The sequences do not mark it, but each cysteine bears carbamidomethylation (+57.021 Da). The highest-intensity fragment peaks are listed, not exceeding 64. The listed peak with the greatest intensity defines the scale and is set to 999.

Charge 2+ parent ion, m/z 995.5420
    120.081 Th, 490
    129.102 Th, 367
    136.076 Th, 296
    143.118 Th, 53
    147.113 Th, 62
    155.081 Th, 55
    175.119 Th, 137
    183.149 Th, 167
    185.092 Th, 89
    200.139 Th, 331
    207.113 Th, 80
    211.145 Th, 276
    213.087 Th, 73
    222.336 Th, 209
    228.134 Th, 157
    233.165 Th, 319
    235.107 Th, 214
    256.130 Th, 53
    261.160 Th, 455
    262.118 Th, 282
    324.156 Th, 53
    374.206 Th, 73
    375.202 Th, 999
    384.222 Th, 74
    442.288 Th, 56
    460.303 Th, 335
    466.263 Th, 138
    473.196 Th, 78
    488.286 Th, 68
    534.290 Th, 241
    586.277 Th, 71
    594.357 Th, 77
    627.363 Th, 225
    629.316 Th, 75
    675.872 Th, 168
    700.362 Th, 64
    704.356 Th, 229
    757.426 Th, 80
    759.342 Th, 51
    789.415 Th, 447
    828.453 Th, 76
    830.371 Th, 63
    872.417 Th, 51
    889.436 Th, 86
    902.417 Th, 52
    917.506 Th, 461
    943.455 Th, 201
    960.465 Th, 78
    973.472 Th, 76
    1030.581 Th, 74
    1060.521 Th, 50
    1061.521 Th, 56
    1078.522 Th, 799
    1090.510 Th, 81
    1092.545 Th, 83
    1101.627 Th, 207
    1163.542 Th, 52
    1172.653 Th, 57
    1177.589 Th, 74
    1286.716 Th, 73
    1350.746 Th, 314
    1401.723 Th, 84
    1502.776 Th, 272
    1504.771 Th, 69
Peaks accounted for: 120.081 (immonium F); 136.076 (immonium Y); 155.081 (int PG); 183.149 (int PL-CO); 200.139 (int NI-CO); 207.113 (int YA-CO); 211.145 (int PL); 228.134 (int NI); 233.165 (a2); 235.107 (int YA); 256.130 (int PGT); 261.160 (b2); 262.118 (int FN); 324.156 (y3); 374.206 (int PLY); 375.202 (b3); 384.222 (int KPGT); 466.263 (int PGTPL); 488.286 (b4); 534.290 (y5); 704.356 (b6); 789.415 (y8); 872.417 (b8-NH3); 889.436 (b8); 917.506 (y9); 943.455 (b9-NH3); 960.465 (b9); 1030.581 (y10); 1101.627 (y11); 1172.653 (y12); 1286.716 (y13); 1401.723 (y14); 1502.776 (y15)
Suggested sequence: IFNITDNAAIKPGTPLYAA
Estimated confidence: fairly high, 90%
Mods: none | Molecular formula: C92H144N22O27 | Calculated mass: 1989.0571 Da | Intensity explained: 63% | Bonds covered: 12 of 18 | Protein match: Large ribosomal subunit protein uL3m (MRPL3, P09001) | Taxon: Homo sapiens | Order not fixed by the main ion series: I1-F2, P12-T14, P15-L16, Y17-A19

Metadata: The biological source of the sample is Homo sapiens. Sample details: material: liver tissue; method: LC-MS/MS, Q Exactive HF. Fragmentation method: HCD.